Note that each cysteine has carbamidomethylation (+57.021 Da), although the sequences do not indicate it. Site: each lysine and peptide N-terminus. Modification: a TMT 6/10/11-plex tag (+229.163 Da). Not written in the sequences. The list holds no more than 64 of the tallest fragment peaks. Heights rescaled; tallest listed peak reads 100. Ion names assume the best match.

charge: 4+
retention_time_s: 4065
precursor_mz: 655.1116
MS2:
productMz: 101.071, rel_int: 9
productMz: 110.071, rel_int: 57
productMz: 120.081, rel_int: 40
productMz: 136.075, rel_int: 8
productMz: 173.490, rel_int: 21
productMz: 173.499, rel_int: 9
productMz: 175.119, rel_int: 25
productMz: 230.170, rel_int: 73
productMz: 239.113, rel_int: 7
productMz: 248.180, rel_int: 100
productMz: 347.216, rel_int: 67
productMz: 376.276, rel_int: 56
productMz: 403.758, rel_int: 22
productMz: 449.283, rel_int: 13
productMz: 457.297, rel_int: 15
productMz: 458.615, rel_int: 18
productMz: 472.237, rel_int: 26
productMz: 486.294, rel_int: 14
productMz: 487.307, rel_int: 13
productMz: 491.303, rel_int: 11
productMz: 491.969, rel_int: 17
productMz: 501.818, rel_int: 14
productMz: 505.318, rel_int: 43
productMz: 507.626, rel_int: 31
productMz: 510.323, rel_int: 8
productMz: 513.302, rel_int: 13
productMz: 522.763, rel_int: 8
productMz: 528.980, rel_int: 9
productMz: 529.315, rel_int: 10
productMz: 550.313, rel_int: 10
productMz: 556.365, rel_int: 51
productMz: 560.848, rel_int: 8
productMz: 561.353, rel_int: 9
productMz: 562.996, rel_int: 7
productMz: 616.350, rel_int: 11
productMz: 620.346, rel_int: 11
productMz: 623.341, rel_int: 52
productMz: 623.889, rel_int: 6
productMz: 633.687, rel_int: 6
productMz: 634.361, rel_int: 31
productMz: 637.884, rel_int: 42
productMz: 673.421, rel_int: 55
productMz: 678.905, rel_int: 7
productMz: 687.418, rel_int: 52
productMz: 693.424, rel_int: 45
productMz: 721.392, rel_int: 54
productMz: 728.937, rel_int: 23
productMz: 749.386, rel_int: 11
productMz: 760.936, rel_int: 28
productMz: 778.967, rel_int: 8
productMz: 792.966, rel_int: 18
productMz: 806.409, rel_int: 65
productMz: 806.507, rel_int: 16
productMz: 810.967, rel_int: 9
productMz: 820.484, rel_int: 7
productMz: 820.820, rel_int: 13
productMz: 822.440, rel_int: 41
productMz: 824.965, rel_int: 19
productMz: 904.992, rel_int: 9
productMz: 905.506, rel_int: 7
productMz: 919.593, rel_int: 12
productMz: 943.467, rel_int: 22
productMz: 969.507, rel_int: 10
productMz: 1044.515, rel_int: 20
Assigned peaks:
- 376.276: y1 +K
- 505.318: y2 +E
- 634.361: y3 +E
- 721.392: y4 +S
- 822.440: y5 +T
- 969.507: y6 +F
- 510.323: b4++
- 560.848: b5++ +T
- 637.884: b7++ +PG
- 687.418: b8++ +V
- 458.615: b8+++
- 760.936: b9++ +M(ox)
- 507.626: b9+++
- 824.965: b10++ +Q
- 550.313: b10+++
- 487.307: y2-H2O
- 616.350: y3-H2O
- 678.905: b8-NH3++
- 101.071: imm. Q
- 120.081: imm. F
- 230.170: intact tag
- 561.353: b5++ isotope
Best hit: RKFETPGVM(ox)QFTSEEK
Confidence: 0.99
Also possible: -
Mods: oxidation on M9; Calculated monoisotopic mass: 2616.4190 Da; Matched intensity: 39%
Looks chimeric with: NLVHIITHGEEKD, charge 3, m/z 655.04; its peaks: b2 457.297, y2 491.303, b3 556.365, y3 620.346, b4 693.424, y4 749.386, y5 806.409, b5 806.507, b6 919.593, y6 943.467, y7 1044.515

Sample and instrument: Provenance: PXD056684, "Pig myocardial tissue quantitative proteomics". This one is from Sus scrofa domesticus. Sample details: strain: Large White; material: myocardial tissue. Protein cleavage by trypsin. How were the spectra acquired? On Orbitrap Fusion, using HCD.